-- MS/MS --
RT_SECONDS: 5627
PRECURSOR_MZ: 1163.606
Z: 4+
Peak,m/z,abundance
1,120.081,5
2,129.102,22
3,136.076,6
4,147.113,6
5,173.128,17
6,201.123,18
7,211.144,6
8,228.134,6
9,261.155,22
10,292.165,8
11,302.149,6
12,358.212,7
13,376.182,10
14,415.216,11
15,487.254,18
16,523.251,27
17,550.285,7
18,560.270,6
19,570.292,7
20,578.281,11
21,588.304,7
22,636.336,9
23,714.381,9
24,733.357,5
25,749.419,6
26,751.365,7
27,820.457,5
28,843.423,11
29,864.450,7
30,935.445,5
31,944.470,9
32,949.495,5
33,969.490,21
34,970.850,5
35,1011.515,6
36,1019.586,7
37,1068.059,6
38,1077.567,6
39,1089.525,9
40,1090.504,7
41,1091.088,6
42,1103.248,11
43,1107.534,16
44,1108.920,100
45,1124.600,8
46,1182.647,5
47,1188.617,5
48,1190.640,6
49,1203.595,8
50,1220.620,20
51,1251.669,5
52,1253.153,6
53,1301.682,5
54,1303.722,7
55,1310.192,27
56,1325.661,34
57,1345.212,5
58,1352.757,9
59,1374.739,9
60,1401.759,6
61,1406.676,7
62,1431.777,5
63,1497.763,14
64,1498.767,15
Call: [+43.0058]-Q[+0.9840]LSHLKQYERSIVDYKPNLDLLEQQHQLIQEALIFDNK
Match confidence: unlikely, 35%
Other contenders: [+43.0058]-QLSHLKQ[+0.9840]YERSIVDYKPNLDLLEQQHQLIQEALIFDNK (unlikely, 30%); [+43.0058]-QLSHLKQYERSIVDYKPNLDLLEQ[+0.9840]QHQLIQEALIFDNK (unlikely, 5%); [+43.0058]-QLSHLKQYERSIVDYKPNLDLLEQQHQLIQEALIFDNK as its M+1 isotope (unlikely, 5%); anything else (unlikely, 25%)
Peak annotations under the best match: 147.113 y1, 261.155 y2, 376.182 y3, 523.251 y4, 636.336 y5, 749.419 y6, 820.457 y7, 949.495 y8, 1077.567 y9, 1190.640 y10, 1303.722 y11, 1431.777 y12, 1310.192 y22^2, 970.850 y24^3, 1108.920 y28^3, 1301.682 b32^3, 129.102 y1-H2O, 1253.153 y21-NH3^2, 944.470 b15-NH3^2, 415.216 internal SIVD, 120.081 imm(F), 136.076 imm(Y)

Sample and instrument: Organism: Homo sapiens. Peptide fragmentation: HCD.